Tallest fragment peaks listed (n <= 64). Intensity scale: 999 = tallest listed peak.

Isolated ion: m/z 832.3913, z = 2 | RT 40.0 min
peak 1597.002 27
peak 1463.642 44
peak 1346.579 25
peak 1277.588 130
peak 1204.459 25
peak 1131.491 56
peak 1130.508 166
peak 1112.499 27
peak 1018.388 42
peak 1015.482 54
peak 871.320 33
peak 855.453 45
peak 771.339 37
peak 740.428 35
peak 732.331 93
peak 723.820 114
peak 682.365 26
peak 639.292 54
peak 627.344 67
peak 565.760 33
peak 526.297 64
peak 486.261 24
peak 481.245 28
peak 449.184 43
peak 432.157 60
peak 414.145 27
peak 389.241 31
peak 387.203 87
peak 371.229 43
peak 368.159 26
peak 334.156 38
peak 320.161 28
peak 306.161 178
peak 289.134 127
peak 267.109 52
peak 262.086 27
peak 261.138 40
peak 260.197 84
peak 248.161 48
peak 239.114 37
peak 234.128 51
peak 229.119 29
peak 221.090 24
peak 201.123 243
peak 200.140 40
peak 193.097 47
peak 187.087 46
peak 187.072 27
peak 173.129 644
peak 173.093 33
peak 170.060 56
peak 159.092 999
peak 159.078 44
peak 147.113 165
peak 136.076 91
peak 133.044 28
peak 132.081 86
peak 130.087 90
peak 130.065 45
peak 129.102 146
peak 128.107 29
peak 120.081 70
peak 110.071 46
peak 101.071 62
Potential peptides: {"TVWFDC[Carbamidomethyl]DLTHEIK": 0.99}
Elemental formula: C75H110N18O23S | Share of listed intensity explained: 75% | Species: Salmo salar | Observed mass: 1662.768 Da | Residues the ladder does not order: T1-V2
Ions assigned: 110.07 (immonium H), 120.08 (immonium F), 129.10 (y1-H2O), 130.09 (y1-NH3), 133.04 (immonium C(cam)), 147.11 (y1), 159.09 (immonium W), 173.13 (a2), 201.12 (b2), 229.12 (int. DL), 239.11 (int. TH), 260.20 (y2), 267.11 (int. HE), 306.16 (int. WF-CO), 334.16 (int. WF), 368.16 (int. THE), 371.23 (y3-H2O), 387.20 (b3), 389.24 (y3), 449.18 (int. WFD), 526.30 (y4), 565.76 (y9 2+), 627.34 (y5), 639.29 (y10 2+), 723.82 (y11-NH3 2+), 732.33 (y11 2+), 740.43 (y6), 855.45 (y7), 1015.48 (y8), 1112.50 (y9-H2O), 1130.51 (y9), 1277.59 (y10), 1463.64 (y11)

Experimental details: The sample originates from Salmo salar. Sample conditions: material: blood serum. Cleavage enzyme: trypsin. Mass spectrometer Q Exactive, fragmentation HCD.